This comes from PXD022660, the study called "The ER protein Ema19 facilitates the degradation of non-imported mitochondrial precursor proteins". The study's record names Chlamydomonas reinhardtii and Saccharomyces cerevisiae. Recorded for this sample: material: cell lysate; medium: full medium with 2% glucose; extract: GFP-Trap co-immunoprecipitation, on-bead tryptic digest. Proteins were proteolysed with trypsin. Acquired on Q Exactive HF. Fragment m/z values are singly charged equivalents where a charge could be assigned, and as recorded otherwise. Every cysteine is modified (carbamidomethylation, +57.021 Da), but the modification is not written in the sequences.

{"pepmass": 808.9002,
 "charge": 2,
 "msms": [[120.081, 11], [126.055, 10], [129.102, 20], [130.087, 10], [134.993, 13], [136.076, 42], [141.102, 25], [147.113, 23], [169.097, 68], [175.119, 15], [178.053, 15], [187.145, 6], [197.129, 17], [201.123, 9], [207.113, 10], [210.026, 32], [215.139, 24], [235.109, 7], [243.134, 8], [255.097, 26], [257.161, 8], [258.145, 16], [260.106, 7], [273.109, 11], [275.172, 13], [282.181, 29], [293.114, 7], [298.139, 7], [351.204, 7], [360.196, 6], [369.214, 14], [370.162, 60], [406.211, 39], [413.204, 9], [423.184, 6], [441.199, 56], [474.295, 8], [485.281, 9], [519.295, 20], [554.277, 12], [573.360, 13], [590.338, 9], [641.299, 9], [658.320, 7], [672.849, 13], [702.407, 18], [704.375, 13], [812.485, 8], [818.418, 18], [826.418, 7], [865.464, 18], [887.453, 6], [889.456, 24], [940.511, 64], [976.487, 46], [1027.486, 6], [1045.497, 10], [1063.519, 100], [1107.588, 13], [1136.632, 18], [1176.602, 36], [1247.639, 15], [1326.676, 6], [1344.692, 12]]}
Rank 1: [Acetyl]-TEPALSSANNALMQK (confident, 99%)
Calculated monoisotopic mass: 1615.7876 Da | Error: -1.1 ppm | Bonds covered: 13 of 14 | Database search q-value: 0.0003 | Taxon: Saccharomyces cerevisiae | Neutral mass: 1615.786 Da
Fragment annotation: y1-H2O 129.102, y1-NH3 130.087, int PA-CO 141.102, y1 147.113, int PA 169.097, int LS 201.123, b2-H2O 255.097, y2-H2O 257.161, y2-NH3 258.145, int MQ 260.106, b2 273.109, y2 275.172, int PAL 282.181, int EPA 298.139, int PALS 369.214, b3 370.162, y3 406.211, a4 413.204, b4-H2O 423.184, b4 441.199, y4 519.295, b5 554.277, y5 590.338, y13(2+) 672.849, y6 704.375, y7 818.418, y8 889.456, y9 976.487, y10 1063.519, y11 1176.602, y12 1247.639, y13-H2O 1326.676, y13 1344.692